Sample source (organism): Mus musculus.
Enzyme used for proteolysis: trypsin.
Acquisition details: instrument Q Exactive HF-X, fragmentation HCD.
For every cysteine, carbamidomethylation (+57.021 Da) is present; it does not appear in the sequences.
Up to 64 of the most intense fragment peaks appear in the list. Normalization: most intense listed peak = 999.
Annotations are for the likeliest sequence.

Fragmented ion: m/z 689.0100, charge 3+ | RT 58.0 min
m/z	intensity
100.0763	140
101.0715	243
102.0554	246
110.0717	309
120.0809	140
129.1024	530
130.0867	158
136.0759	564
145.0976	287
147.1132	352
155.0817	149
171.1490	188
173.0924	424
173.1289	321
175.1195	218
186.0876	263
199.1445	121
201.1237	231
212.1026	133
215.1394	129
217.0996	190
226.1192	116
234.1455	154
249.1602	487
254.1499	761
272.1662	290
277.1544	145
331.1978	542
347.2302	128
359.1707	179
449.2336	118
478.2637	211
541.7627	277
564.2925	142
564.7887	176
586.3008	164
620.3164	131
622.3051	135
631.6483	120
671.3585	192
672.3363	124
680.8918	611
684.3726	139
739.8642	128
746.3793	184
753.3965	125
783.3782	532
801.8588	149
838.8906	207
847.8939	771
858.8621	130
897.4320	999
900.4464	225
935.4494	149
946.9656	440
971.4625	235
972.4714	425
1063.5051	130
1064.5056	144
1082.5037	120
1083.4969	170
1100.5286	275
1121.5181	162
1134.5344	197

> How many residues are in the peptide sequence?
Peptide length = 19 residues.

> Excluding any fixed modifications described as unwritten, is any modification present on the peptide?
No, there is none to report.

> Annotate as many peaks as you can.
147.1132 is y1 +K, 234.1455 is y2 +S, 347.2302 is y3 +I, 684.3726 is y6 +AHE, 900.4464 is y8 +SE, 1063.5051 is y9 +Y, 1134.5344 is y10 +A, 739.8642 is y13^2+ +SEK, 783.3782 is y14^2+ +S, 847.8939 is y15^2+ +E, 897.4320 is y16^2+ +V, 946.9656 is y17^2+ +V, 631.6483 is y17^3+, 173.0924 is b2 +AT, 129.1024 is y1-H2O, 130.0867 is y1-NH3, 838.8906 is y15-H2O^2+, 155.0817 is b2-H2O, 254.1499 is b3-H2O, 145.0976 is a2, 171.1490 is internal VV-CO, 173.1289 is internal TV-CO, 199.1445 is internal VV, 201.1237 is internal TV, 102.0554 is Imm-E, 110.0717 is Imm-H, 136.0759 is Imm-Y, 1064.5056 is y9 isotope

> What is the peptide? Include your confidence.
ATVVESSEKAYSEAHEISK
Conf.: confident